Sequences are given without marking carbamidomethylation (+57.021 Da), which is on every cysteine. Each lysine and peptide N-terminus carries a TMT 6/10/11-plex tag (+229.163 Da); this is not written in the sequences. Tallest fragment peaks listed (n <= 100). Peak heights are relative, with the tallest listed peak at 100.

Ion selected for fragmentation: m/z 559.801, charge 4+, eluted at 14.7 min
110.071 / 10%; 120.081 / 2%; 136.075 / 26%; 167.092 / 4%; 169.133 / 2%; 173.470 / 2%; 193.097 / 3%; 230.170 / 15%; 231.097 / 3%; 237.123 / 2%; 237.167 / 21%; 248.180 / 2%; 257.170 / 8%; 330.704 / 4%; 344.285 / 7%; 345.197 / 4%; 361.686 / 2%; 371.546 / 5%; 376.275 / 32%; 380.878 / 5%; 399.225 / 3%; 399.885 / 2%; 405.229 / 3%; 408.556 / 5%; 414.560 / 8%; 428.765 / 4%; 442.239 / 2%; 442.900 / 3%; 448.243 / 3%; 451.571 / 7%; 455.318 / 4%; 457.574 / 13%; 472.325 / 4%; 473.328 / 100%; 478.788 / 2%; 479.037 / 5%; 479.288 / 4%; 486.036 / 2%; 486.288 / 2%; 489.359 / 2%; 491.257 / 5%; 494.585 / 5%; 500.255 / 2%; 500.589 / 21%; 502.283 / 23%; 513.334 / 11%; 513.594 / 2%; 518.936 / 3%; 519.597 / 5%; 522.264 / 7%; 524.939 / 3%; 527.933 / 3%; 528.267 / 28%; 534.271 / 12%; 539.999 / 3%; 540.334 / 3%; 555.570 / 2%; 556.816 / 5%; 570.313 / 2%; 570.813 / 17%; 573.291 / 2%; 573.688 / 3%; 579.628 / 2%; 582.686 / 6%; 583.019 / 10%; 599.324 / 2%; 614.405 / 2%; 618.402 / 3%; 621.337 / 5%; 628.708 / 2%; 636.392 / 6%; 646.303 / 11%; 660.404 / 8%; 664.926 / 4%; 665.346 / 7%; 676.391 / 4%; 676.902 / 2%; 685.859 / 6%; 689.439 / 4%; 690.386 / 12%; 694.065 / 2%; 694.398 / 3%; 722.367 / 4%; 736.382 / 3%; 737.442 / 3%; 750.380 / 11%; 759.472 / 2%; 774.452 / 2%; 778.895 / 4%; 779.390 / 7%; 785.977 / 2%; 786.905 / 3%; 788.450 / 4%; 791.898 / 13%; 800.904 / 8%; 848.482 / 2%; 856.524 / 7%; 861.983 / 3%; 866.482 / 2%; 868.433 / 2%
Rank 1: DWDKHTEETYPK, confident
Elemental formula: C93[13C]12H157N20[15N]3O30 | Explained intensity: 55% | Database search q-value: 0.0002 | Taxon: Chaetomium thermophilum | Neutral mass: 2235.175 Da
Interpreted peaks: y1 (376.275); y2 (473.328); y2 2+ (237.167); y3 (636.392); y4 (737.442); y5 (866.482); b1 (345.197); b3 (646.303); b4 2+ (502.283); b5 2+ (570.813); b5 3+ (380.878); b6 2+ (621.337); b6 3+ (414.560); b7 2+ (685.859); b7 3+ (457.574); b8 2+ (750.380); b8 3+ (500.589); b9 2+ (800.904); b9 3+ (534.271); y2-H2O (455.318); b9-H2O 2+ (791.898); TE internal (231.097); imm H (110.071); imm Y (136.075); intact tag (230.170)

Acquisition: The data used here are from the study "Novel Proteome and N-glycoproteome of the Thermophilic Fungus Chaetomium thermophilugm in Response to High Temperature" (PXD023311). The sample is from Thermochaetoides thermophila. The digestion used trypsin. These are HCD spectra acquired on Q Exactive Plus.